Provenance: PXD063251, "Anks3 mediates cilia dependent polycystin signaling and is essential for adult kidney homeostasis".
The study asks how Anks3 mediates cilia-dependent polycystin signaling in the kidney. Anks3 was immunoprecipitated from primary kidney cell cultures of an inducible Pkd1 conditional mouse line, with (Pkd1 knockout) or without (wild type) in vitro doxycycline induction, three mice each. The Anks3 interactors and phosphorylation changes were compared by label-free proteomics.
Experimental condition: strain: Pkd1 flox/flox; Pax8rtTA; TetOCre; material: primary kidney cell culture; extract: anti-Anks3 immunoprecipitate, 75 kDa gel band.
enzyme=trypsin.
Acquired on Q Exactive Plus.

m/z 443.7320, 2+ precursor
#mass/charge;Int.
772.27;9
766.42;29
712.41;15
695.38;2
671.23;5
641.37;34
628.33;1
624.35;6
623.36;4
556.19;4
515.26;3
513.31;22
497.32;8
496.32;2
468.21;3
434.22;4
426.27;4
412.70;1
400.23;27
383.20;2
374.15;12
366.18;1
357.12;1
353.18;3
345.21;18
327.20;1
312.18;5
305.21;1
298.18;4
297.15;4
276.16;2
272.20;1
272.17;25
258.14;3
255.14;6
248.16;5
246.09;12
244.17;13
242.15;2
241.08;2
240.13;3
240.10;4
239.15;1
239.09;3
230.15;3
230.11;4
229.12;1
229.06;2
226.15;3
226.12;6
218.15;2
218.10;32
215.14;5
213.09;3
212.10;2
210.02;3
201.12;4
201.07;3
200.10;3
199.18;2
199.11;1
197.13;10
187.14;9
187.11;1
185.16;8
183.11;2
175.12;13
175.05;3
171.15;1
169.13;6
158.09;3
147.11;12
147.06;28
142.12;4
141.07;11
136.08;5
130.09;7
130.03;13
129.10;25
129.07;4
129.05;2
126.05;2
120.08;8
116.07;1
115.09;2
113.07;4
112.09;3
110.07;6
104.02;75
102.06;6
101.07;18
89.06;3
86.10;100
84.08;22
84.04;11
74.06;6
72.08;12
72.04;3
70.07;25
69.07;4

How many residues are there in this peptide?
Peptide length = 7 residues.

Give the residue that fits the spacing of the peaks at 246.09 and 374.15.
For a gap of 128.06, the match is glutamine (Q), with residue mass 128.06.

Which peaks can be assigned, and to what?
- y1+ +R, 175.12
- y2+ +P, 272.17
- y3+ +Q, 400.23
- y4+ +L, 513.31
- y5+ +Q, 641.37
- y6+ +A, 712.41
- b2+ +C(+71.04)A, 246.09
- b3+ +Q, 374.15
- y1-NH3+, 158.09
- y2-NH3+, 255.14
- y3-NH3+, 383.20
- y5-NH3+, 624.35
- y6-NH3+, 695.38
- b3-NH3+, 357.12
- a1+, 147.06
- a2+, 218.10
- int. AQ, 200.10
- int. QP, 226.12
- int. QL, 242.15
- imm(P), 70.07
- imm(Q-NH3), 84.04
- imm(L/I), 86.10
- imm(Q), 101.07
- imm(R-NH3), 112.09

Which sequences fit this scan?
C(+71.04)AQLQPR (prob. 90%)